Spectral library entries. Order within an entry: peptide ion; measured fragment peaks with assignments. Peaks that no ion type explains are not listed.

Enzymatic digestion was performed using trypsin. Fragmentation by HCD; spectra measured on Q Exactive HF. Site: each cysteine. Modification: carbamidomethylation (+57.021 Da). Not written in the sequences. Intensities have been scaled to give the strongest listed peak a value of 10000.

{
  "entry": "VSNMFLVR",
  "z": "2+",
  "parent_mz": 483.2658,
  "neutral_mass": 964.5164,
  "mz": [120.081, 159.112, 175.119, 187.107, 202.081, 233.164, 257.160, 261.158, 283.140, 387.272, 534.338, 665.378, 762.390, 779.423, 848.441, 849.430, 866.453],
  "intensity": [7739, 5430, 5215, 1838, 1294, 1770, 1722, 1639, 902, 2300, 4917, 2981, 922, 8740, 1324, 974, 10000],
  "label": ["immonium F", "a2", "y1", "b2", "internal SN", "internal FL-CO", "y2-NH3", "internal FL", "b3-H2O", "y3", "y4", "y5", "y6-NH3", "y6", "y7-H2O", "y7-NH3", "y7"]
}
Match confidence: 0.99

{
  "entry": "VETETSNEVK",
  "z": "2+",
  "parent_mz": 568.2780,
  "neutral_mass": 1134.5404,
  "mz": [102.055, 129.102, 130.086, 147.113, 201.124, 202.083, 203.103, 213.087, 228.170, 229.118, 231.098, 244.093, 246.181, 312.156, 314.135, 330.167, 331.125, 332.145, 343.162, 357.213, 375.225, 430.194, 432.171, 445.217, 489.267, 576.299, 677.347, 743.322, 761.332, 788.380, 806.388, 889.426, 907.437, 1018.471, 1036.479],
  "intensity": [1204, 963, 576, 1362, 10000, 197, 1159, 883, 198, 5537, 1177, 401, 1360, 441, 209, 643, 562, 285, 290, 506, 359, 187, 685, 205, 714, 1992, 3865, 287, 188, 490, 2029, 359, 7446, 1028, 1808],
  "label": ["immonium E", "y1-H2O", "y1-NH3", "y1", "a2", "internal SN", "internal ET-CO", "internal ET-H2O", "y2-H2O", "b2", "internal ET", "internal NE", "y2", "b3-H2O", "internal TET-H2O", "b3", "internal SNE", "internal TET", "internal NEV", "y3-H2O", "y3", "internal SNEV", "internal ETSN", "y8-H2O++", "y4", "y5", "y6", "b7-H2O", "b7", "y7-H2O", "y7", "y8-H2O", "y8", "y9-H2O", "y9"]
}
Match confidence: 0.99

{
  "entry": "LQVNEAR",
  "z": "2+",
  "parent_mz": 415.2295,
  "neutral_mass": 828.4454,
  "mz": [112.087, 158.092, 175.119, 214.119, 214.155, 225.123, 229.129, 242.150, 244.093, 246.156, 315.130, 325.150, 341.218, 343.161, 349.682, 357.187, 358.172, 375.197, 472.214, 489.241, 571.283, 588.310, 698.356, 699.342, 716.368],
  "intensity": [105, 397, 1459, 180, 169, 1458, 270, 3020, 303, 2559, 152, 173, 228, 203, 1239, 152, 155, 457, 597, 3118, 329, 10000, 244, 2834, 1847],
  "label": ["immonium R-NH3", "y1-NH3", "y1", "internal VN", "a2", "b2-NH3", "y2-NH3", "b2", "internal NE", "y2", "internal NEA", "internal VNE-H2O", "b3", "internal VNE", "y6-H2O++", "y3-H2O", "y3-NH3", "y3", "y4-NH3", "y4", "y5-NH3", "y5", "y6-H2O", "y6-NH3", "y6"]
}
Match confidence: 0.99